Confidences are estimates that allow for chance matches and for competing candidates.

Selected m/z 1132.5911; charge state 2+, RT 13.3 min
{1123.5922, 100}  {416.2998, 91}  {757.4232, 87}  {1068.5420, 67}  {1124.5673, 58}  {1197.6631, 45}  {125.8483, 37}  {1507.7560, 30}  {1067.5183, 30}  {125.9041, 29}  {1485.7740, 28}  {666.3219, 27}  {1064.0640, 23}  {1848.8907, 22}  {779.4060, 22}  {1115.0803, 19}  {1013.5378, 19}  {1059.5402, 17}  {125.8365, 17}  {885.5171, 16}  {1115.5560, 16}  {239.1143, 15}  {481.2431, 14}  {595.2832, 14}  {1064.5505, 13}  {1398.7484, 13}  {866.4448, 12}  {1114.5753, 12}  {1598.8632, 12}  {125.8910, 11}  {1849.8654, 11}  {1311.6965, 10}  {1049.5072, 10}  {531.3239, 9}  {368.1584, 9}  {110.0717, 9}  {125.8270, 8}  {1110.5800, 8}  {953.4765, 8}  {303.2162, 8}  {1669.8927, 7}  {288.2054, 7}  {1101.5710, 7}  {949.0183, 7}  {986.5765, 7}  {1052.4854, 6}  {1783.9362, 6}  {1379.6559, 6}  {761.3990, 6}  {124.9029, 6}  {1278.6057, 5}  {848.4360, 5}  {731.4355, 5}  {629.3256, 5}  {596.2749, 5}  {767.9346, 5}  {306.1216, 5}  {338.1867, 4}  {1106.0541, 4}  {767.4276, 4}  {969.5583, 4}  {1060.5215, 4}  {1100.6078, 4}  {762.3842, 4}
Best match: HTELNALSSNPNTKPEDIRK [99%]
PTMs: none
Error: +5.3 ppm
Intensity explained: 67%
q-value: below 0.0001
Protein's organism: Nitratidesulfovibrio vulgaris
Marked peaks:
{1123.5922, 100} [parent-H2O++]  {416.2998, 91} [y3]  {757.4232, 87} [y6]  {1068.5420, 67} [none]  {1124.5673, 58} [none]  {1197.6631, 45} [y10]  {125.8483, 37} [none]  {1507.7560, 30} [b14]  {1067.5183, 30} [b10]  {125.9041, 29} [none]  {1485.7740, 28} [y13]  {666.3219, 27} [b6]  {1064.0640, 23} [y19++]  {1848.8907, 22} [b17]  {779.4060, 22} [b7]  {1115.0803, 19} [none]  {1013.5378, 19} [y18++]  {1059.5402, 17} [b19++]  {125.8365, 17} [none]  {885.5171, 16} [y7]  {1115.5560, 16} [none]  {239.1143, 15} [b2]  {481.2431, 14} [b4]  {595.2832, 14} [b5]  {1064.5505, 13} [none]  {1398.7484, 13} [y12]  {866.4448, 12} [b8]  {1114.5753, 12} [none]  {1598.8632, 12} [y14]  {125.8910, 11} [none]  {1849.8654, 11} [none]  {1311.6965, 10} [y11]  {1049.5072, 10} [b10-H2O]  {531.3239, 9} [y4]  {368.1584, 9} [b3]  {110.0717, 9} [imm. H]  {125.8270, 8} [none]  {1110.5800, 8} [none]  {953.4765, 8} [b9]  {303.2162, 8} [y2]  {1669.8927, 7} [y15]  {288.2054, 7} [none]  {1101.5710, 7} [none]  {949.0183, 7} [y17++]  {986.5765, 7} [y8]  {1052.4854, 6} [none]  {1783.9362, 6} [y16]  {1379.6559, 6} [b13]  {761.3990, 6} [b7-H2O]  {124.9029, 6} [none]  {1278.6057, 5} [b12]  {848.4360, 5} [b8-H2O]  {731.4355, 5} [none]  {629.3256, 5} [none]  {596.2749, 5} [none]  {767.9346, 5} [none]  {306.1216, 5} [none]  {338.1867, 4} [none]  {1106.0541, 4} [none]  {767.4276, 4} [none]  {969.5583, 4} [none]  {1060.5215, 4} [none]  {1100.6078, 4} [y9]  {762.3842, 4} [b7-NH3]

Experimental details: Species in the dataset: Nitratidesulfovibrio vulgaris str. Hildenborough and Methanococcus maripaludis S2. Sample details: material: whole cells; medium: CCMA medium, anaerobic, 37 °C; time: stationary phase. The proteins had been digested by trypsin. The fragmentation method was HCD, and the measurements were made on Orbitrap Exploris 480.